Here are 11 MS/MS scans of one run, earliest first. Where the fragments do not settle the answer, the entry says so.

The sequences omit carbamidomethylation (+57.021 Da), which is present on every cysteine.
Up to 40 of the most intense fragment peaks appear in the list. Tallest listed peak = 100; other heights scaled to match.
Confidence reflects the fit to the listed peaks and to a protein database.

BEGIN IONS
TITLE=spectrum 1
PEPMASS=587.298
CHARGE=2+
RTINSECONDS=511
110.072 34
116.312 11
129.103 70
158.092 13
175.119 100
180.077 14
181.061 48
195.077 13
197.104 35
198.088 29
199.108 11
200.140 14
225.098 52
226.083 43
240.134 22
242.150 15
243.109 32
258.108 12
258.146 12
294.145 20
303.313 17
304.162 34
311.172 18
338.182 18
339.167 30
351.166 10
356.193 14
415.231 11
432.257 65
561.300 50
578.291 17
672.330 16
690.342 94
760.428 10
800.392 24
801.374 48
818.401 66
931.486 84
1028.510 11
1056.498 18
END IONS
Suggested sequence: QNLQEEKER - 99%
Molecular formula: C47H80N16O19 | Protein's organism: Mus musculus | Measured neutral mass: 1172.581 Da
Assigned peaks:
158.09	y1-NH3+
175.12	y1+
225.10	b2-H2O+
226.08	b2-NH3+
240.13	internal EK-H2O
242.15	internal LQ
243.11	b2+
258.11	internal QE
258.15	internal EK
304.16	y2+
338.18	b3-H2O+
339.17	b3-NH3+
356.19	b3+
415.23	y3-NH3+
432.26	y3+
561.30	y4+
578.29	p-H2O++
672.33	y5-H2O+
690.34	y5+
800.39	y6-H2O+
801.37	y6-NH3+
818.40	y6+
931.49	y7+
1028.51	y8-NH3+

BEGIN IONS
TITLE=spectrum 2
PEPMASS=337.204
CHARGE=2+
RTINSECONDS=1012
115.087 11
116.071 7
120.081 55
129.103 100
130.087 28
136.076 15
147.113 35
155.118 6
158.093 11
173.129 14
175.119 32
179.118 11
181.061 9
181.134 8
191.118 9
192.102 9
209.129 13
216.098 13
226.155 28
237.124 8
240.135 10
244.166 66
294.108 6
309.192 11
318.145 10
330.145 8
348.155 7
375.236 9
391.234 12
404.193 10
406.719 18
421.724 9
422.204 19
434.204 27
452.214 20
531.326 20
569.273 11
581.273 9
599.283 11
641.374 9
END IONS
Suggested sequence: AAGVLSR - 85%
Molecular formula: C28H52N10O9 | Protein's organism: Mus musculus | Measured neutral mass: 672.393 Da
Assigned peaks:
115.09	a2+
158.09	y1-NH3+
175.12	y1+
375.24	y3+
531.33	y5+

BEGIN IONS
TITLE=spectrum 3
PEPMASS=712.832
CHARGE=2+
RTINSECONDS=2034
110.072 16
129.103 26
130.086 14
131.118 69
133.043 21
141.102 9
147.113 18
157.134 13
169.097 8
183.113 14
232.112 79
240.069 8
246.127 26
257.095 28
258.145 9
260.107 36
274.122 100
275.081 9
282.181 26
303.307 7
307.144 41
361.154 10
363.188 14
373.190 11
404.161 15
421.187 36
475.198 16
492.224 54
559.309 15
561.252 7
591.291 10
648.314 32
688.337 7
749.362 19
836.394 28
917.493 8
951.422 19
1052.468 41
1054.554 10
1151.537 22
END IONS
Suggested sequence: ICVTDSTGVANCK - 99%
Molecular formula: C56H97N17O22S2 | Protein's organism: Mus musculus | Measured neutral mass: 1423.649 Da
Assigned peaks:
129.10	y1-H2O+
130.09	y1-NH3+
133.04	C(cam) immonium
147.11	y1+
232.11	internal CV-CO
246.13	a2+
258.15	internal TGV
260.11	internal CV
274.12	b2+
275.08	internal NC
307.14	y2+
361.15	internal CVT
373.19	b3+
404.16	y3-NH3+
421.19	y3+
475.20	y4-NH3+
492.22	y4+
591.29	y5+
648.31	y6+
749.36	y7+
836.39	y8+
951.42	y9+
1052.47	y10+
1151.54	y11+

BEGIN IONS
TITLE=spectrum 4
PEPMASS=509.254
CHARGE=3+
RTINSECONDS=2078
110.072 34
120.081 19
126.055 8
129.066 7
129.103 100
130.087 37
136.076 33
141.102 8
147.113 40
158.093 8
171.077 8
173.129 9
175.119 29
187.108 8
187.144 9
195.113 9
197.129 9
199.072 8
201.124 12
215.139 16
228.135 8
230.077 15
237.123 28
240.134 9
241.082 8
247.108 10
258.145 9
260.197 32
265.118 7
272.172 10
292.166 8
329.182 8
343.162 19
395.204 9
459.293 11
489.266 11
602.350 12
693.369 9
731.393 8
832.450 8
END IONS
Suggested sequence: TYKGSEEELNDIK - 99%
Molecular formula: C65H104N16O26 | Protein's organism: Mus musculus | Measured neutral mass: 1524.740 Da
Assigned peaks:
129.10	y1-H2O+
130.09	y1-NH3+
136.08	Y immonium
147.11	y1+
237.12	a2+
247.11	b2-H2O+
260.20	y2+
265.12	b2+
343.16	internal LND
489.27	y4+
602.35	y5+
731.39	y6+

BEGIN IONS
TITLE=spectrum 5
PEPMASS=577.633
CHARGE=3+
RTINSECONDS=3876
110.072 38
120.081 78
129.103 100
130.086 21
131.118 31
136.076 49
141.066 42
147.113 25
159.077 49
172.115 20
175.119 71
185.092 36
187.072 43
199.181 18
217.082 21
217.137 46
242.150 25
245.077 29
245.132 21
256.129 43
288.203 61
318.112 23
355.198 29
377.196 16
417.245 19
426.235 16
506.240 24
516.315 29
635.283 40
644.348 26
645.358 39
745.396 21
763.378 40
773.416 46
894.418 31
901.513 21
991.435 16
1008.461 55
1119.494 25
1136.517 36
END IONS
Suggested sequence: GEMLLNGDKQEVEIR - 99%
Molecular formula: C72H123N21O26S | Protein's organism: Mus musculus | Measured neutral mass: 1729.877 Da
Assigned peaks:
159.08	a2+
175.12	y1+
187.07	b2+
288.20	y2+
318.11	b3+
417.25	y3+
516.32	y4+
645.36	y5+
773.42	y6+
901.51	y7+

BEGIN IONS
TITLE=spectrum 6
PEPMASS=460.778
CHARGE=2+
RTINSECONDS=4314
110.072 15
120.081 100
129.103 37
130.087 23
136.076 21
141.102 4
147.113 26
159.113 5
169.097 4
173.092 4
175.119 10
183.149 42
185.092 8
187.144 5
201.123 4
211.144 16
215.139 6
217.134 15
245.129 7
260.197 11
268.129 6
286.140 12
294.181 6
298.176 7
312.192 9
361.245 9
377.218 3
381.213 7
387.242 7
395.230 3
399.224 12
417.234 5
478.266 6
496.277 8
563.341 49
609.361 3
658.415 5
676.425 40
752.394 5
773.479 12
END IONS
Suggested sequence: FPLTTTLK - 99%
Molecular formula: C44H73N9O12 | Protein's organism: Mus musculus | Measured neutral mass: 919.541 Da
Assigned peaks:
120.08	F immonium
129.10	y1-H2O+
130.09	y1-NH3+
147.11	y1+
183.15	internal PL-CO
187.14	internal LT-CO
211.14	internal PL
215.14	internal LT
217.13	a2+
245.13	b2+
260.20	y2+
294.18	internal PLT-H2O
312.19	internal PLT
361.25	y3+
387.24	y7++
417.23	internal LTTT
563.34	y5+
658.42	y6-H2O+
676.43	y6+
773.48	y7+

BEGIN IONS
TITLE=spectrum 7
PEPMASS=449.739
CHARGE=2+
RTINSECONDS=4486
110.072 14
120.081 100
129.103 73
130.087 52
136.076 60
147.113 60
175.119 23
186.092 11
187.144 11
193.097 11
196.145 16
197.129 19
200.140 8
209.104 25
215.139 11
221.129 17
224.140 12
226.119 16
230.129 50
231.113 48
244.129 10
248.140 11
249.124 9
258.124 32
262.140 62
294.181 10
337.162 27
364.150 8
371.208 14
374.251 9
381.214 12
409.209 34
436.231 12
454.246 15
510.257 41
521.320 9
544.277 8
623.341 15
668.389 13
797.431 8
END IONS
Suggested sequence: QFLTFDK - 99%
Molecular formula: C43H63N9O12 | Protein's organism: Mus musculus | Measured neutral mass: 897.463 Da
Assigned peaks:
120.08	F immonium
129.10	y1-H2O+
130.09	y1-NH3+
147.11	y1+
187.14	internal LT-CO
197.13	internal LT-H2O
215.14	internal LT
221.13	internal TF-CO
231.11	internal TF-H2O
244.13	y2-H2O+
248.14	a2+
249.12	internal TF
258.12	b2-H2O+
262.14	y2+
364.15	internal TFD
371.21	b3-H2O+
409.21	y3+
510.26	y4+
623.34	y5+

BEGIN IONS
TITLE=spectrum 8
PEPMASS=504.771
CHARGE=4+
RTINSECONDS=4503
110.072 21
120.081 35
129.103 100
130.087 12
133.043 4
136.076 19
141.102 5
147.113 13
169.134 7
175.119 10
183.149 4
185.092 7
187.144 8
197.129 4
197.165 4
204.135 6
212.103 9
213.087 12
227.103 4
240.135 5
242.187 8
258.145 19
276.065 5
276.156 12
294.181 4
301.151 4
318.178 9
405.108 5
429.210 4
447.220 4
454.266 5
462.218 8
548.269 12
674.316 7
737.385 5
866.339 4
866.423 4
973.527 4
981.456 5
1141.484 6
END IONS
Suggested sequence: KLYGVQFHPEVGLTENGK - 90%
Molecular formula: C92H142N24O27 | Protein's organism: Mus musculus | Measured neutral mass: 2015.055 Da
Assigned peaks:
110.07	H immonium
120.08	F immonium
129.10	y1-H2O+
130.09	y1-NH3+
136.08	Y immonium
147.11	y1+
204.14	y2+
242.19	b2+
301.15	y3-NH3+
318.18	y3+
429.21	y4-H2O+
447.22	y4+
548.27	y5+
973.53	b8+

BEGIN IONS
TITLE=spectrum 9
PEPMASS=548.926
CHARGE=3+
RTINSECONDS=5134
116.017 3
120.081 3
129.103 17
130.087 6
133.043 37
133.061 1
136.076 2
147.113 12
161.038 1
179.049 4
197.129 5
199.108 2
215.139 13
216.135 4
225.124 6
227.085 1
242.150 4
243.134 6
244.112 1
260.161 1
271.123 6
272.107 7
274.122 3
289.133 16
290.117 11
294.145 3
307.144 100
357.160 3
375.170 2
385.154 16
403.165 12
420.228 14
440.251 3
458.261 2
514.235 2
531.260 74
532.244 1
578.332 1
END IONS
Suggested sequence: DCYEKEIEGLNFK - 60%
Measured neutral mass: 1643.756 Da
Assigned peaks:
120.08	F immonium
129.10	y1-H2O+
130.09	y1-NH3+
133.04	C(cam) immonium
136.08	Y immonium
147.11	y1+
578.33	y5+

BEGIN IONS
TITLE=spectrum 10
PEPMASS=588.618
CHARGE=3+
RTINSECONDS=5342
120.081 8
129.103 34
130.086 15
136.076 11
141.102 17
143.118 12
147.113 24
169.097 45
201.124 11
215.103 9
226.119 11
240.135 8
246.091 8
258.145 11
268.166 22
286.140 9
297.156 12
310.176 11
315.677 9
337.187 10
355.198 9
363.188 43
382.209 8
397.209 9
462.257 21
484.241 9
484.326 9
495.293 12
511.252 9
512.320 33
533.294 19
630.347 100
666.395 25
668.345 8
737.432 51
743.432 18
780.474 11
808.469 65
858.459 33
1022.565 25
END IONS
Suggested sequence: TKEYTACELMNIYK - 60%
Measured neutral mass: 1762.832 Da
Assigned peaks:
129.10	y1-H2O+
130.09	y1-NH3+
136.08	Y immonium
147.11	y1+
310.18	y2+
668.35	y5+
Probable second peptide in the scan: KGVNLPGAAVDLPAVSEK (3+), giving y3+ 363.19, y4+ 462.26, b5+ 512.32, y5+ 533.29, y6+ 630.35, b7+ 666.40, b8+ 737.43, y7+ 743.43, b9+ 808.47, y8+ 858.46, b11+ 1022.57

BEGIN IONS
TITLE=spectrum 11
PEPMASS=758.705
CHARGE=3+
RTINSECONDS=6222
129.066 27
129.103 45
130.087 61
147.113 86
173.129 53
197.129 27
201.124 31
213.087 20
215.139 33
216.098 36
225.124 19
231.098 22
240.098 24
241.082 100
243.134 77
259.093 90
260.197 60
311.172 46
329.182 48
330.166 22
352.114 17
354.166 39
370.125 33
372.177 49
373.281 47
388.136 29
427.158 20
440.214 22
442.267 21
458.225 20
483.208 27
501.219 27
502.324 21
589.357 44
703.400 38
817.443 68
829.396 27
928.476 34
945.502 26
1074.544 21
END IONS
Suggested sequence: LSQLEEELEEEQNNSELLK - 99%
Molecular formula: C95H156N24O40 | Protein's organism: Mus musculus | Measured neutral mass: 2273.093 Da
Assigned peaks:
129.10	y1-H2O+
130.09	y1-NH3+
147.11	y1+
173.13	a2+
201.12	b2+
215.14	internal LE-CO
216.10	internal SQ
225.12	internal LE-H2O
231.10	internal EE-CO
241.08	internal EE-H2O
243.13	internal LE
259.09	internal EE
260.20	y2+
311.17	b3-H2O+
329.18	b3+
330.17	internal SEL
354.17	internal LEE-H2O
370.13	internal EEE-H2O
372.18	internal LEE
373.28	y3+
388.14	internal EEE
442.27	b4+
458.23	internal SQLE
501.22	internal LEEE
502.32	y4+
589.36	y5+
703.40	y6+
817.44	y7+
829.40	b7+
928.48	y8-NH3+
945.50	y8+
1074.54	y9+

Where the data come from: The sample was sourced from Mus musculus. Proteins were digested with trypsin. Which instrument and fragmentation? Q Exactive HF and HCD.